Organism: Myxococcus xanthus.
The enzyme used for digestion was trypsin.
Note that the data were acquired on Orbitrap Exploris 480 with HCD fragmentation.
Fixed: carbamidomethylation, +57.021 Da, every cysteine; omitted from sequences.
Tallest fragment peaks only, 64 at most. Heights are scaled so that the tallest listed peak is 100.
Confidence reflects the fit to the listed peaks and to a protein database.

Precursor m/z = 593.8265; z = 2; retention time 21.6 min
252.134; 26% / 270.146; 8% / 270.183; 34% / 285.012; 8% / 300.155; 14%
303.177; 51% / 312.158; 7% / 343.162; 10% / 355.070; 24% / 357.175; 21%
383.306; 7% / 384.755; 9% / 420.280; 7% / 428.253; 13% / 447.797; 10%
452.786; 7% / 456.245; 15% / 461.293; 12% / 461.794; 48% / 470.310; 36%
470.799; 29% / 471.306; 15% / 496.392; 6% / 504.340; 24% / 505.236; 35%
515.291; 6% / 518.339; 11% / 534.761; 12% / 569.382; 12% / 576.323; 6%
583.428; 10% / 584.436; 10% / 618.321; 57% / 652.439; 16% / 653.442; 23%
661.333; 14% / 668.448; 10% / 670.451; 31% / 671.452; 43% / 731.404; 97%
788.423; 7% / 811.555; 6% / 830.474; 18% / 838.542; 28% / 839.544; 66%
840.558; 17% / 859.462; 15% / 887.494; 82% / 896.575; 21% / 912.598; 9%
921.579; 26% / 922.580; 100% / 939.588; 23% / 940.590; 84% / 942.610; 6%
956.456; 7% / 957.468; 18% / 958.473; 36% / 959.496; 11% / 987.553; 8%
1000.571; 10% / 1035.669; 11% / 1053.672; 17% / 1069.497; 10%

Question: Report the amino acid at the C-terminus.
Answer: That is arginine (R).

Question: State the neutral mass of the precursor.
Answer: 1185.638 Da. Working: subtract the proton mass 1.00728 from the m/z, then multiply by 2.

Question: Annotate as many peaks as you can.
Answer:
y2	303.177
y4	505.236
y5	618.321
y6	731.404
y7	830.474
y8	887.494
y9	1000.571
b3	300.155
b4	357.175
b5	456.245
a5	428.253
internal IGV	270.183

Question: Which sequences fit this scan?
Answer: GEIGVILSDQR
Reliability: confident